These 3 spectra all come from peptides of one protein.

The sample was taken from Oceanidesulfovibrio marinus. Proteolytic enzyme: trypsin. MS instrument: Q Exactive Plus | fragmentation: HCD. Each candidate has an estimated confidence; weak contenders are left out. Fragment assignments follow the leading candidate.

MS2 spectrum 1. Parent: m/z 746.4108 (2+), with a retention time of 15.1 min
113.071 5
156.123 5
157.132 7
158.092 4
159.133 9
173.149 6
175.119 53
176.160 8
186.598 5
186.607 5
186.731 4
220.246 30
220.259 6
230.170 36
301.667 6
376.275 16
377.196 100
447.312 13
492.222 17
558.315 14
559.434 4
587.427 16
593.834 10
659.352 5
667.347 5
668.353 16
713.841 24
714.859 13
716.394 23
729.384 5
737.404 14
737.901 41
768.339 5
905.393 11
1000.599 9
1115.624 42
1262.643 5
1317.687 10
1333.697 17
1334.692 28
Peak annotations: 175.119 -> y1 +R, 377.196 -> y3 +AM, 492.222 -> y4 +D, 768.339 -> y6 +FE, 905.393 -> y7 +H, 587.427 -> b1 +(+229.16)-K(+229.16), 1000.599 -> b4 +HFE, 1115.624 -> b5 +D, 558.315 -> b5++, 593.834 -> b6++ +A, 659.352 -> b7++ +M, 158.092 -> y1-NH3, 559.434 -> a1, 737.404 -> parent-H2O++, 737.901 -> parent-NH3++, 230.170 -> whole tag
Proposed peptide: (+229.16)-K(+229.16)HFEDAMR - secure

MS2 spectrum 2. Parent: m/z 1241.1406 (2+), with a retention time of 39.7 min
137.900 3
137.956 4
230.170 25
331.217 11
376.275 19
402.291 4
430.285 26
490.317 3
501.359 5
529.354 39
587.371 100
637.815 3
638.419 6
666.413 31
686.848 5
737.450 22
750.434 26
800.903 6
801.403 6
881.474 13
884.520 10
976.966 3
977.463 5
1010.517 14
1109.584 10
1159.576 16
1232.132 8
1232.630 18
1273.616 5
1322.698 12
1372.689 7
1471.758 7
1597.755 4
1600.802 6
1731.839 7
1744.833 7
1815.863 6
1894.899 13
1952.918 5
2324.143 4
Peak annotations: 376.275 -> y1 +K(+229.16), 490.317 -> y2 +N, 587.371 -> y3 +P, 750.434 -> y4 +Y, 881.474 -> y5 +M, 1010.517 -> y6 +E, 1109.584 -> y7 +V, 1322.698 -> y9 +NV, 1597.755 -> y11 +C(+57.02)D, 1744.833 -> y12 +F, 1815.863 -> y13 +A, 1952.918 -> y14 +H, 976.966 -> y14++, 331.217 -> b1 +(+229.16)-T, 430.285 -> b2 +V, 529.354 -> b3 +V, 666.413 -> b4 +H, 737.450 -> b5 +A, 884.520 -> b6 +F, 1159.576 -> b8 +C(+57.02)D, 1273.616 -> b9 +N, 1372.689 -> b10 +V, 686.848 -> b10++, 1471.758 -> b11 +V, 1600.802 -> b12 +E, 800.903 -> b12++, 1731.839 -> b13 +M, 1894.899 -> b14 +Y, 402.291 -> a2, 501.359 -> a3, 638.419 -> a4, 1232.132 -> parent-H2O++, 1232.630 -> parent-NH3++, 230.170 -> whole tag, 801.403 -> b12++ 13C, 977.463 -> y14++ 13C
Proposed peptide: (+229.16)-TVVHAFC(+57.02)DNVVEMYPNK(+229.16) - secure

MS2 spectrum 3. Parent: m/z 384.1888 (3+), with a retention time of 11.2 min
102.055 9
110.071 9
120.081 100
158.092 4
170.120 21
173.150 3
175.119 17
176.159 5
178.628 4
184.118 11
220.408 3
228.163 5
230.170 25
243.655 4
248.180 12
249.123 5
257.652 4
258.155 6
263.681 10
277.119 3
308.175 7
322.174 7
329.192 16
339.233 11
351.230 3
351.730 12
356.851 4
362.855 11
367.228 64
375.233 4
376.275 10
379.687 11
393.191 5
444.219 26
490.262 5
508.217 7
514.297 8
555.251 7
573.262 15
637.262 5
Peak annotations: 175.119 -> y1 +R, 393.191 -> y3 +AM(+15.99), 508.217 -> y4 +D, 637.262 -> y5 +E, 367.228 -> b1 +(+229.16)-H, 184.118 -> b1++, 514.297 -> b2 +F, 257.652 -> b2++, 322.174 -> b3++ +E, 379.687 -> b4++ +D, 158.092 -> y1-NH3, 258.155 -> y2-CH4SO, 329.192 -> y3-CH4SO, 444.219 -> y4-CH4SO, 573.262 -> y5-CH4SO, 339.233 -> a1, 362.855 -> parent-CH4SO+++, 249.123 -> int FE-CO, 277.119 -> int FE, 102.055 -> immonium E, 110.071 -> immonium H, 120.081 -> immonium F, 230.170 -> whole tag
Proposed peptide: (+229.16)-HFEDAM(+15.99)R - secure

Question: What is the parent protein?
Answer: (Fe-S)-binding protein (DQK91_09065, A0A6P1ZGE9).

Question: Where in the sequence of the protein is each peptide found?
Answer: KHFEDAMR (264-271), HFEDAMR (265-271), TVVHAFCDNVVEMYPNK (352-368).

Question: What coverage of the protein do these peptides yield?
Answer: Covered residues: 25/451 (6%).